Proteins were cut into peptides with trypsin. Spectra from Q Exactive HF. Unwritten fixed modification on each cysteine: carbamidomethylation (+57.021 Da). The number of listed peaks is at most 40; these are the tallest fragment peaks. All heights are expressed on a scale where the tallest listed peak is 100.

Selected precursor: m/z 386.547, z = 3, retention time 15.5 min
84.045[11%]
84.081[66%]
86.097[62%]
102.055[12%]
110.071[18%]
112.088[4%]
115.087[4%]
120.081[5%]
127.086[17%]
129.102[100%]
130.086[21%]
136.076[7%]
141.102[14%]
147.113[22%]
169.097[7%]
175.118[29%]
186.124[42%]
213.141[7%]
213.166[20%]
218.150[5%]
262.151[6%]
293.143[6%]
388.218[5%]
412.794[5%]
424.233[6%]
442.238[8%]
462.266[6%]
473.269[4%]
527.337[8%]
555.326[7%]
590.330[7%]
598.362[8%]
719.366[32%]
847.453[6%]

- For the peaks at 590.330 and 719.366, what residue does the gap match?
  The gap amounts to 129.036; the matching residue is glutamate (E) at residue mass 129.043.

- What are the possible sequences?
  NVPKEQSISR
Match confidence: near certain, 99%

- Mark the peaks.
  {"y1": 175.118, "y2": 262.151, "y4": 462.266, "y5": 590.330, "y6": 719.366, "y7^2": 424.233, "a2": 186.124, "imm(E-H2O)": 84.045, "imm(K-NH3)": 84.081, "imm(L/I)": 86.097, "imm(E)": 102.055, "imm(R-NH3)": 112.088}